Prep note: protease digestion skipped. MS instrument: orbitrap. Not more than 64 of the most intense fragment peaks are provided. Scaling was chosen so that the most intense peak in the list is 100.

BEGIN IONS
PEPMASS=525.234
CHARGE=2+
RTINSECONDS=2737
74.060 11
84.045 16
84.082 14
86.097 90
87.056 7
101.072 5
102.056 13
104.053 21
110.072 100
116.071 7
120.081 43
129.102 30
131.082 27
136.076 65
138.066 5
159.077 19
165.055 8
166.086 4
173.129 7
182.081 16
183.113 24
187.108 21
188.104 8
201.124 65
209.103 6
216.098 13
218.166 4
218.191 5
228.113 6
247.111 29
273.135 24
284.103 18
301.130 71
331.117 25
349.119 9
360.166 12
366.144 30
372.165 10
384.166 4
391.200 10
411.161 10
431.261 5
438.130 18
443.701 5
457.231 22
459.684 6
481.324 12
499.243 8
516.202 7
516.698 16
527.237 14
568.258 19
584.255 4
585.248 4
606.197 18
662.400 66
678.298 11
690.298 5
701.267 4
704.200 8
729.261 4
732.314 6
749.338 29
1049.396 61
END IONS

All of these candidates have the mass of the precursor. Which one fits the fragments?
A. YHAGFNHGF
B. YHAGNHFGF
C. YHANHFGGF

The answer is A.

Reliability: very high, 99%
Ion assignments: y1+ (166.086) | y3+ (360.166) | y6+ (678.298) | y7+ (749.338) | y8++ (443.701) | b2+ (301.130) | b3+ (372.165) | b6+ (690.298) | y7-NH3+ (732.314) | a2+ (273.135) | imm. N (87.056) | imm. H (110.072) | imm. F (120.081) | imm. Y (136.076)